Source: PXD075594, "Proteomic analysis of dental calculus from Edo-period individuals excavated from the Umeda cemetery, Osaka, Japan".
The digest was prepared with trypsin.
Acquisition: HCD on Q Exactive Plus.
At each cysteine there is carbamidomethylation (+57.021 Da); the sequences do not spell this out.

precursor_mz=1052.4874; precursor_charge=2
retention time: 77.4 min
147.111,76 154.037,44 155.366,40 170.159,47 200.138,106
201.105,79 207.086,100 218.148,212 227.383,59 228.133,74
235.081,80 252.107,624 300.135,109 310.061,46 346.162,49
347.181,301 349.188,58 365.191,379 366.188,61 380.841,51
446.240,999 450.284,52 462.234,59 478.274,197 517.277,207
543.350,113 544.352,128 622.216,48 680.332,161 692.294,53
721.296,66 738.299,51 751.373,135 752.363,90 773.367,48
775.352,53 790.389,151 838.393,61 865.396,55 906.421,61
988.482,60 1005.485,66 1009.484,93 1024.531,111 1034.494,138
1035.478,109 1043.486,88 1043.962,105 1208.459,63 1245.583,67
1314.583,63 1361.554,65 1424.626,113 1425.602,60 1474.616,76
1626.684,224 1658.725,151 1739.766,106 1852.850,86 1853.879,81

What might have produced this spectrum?
1) HNIISN[+0.9840]ASCTTNCLAPMAK (0.98)

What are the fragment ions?
147.111 y1 | 218.148 y2 | 349.188 y3 | 446.240 y4 | 517.277 y5 | 790.389 y7 | 1005.485 y9 | 1424.626 y13 | 1626.684 y15 | 1739.766 y16 | 1852.850 y17 | 252.107 b2 | 365.191 b3 | 478.274 b4 | 680.332 b6 | 751.373 b7 | 838.393 b8 | 1658.725 b15 | 200.138 y2-H2O | 773.367 y7-NH3 | 235.081 b2-NH3 | 347.181 b3-H2O | 1043.962 prec-NH3++ | 228.133 NI internal | 300.135 APM internal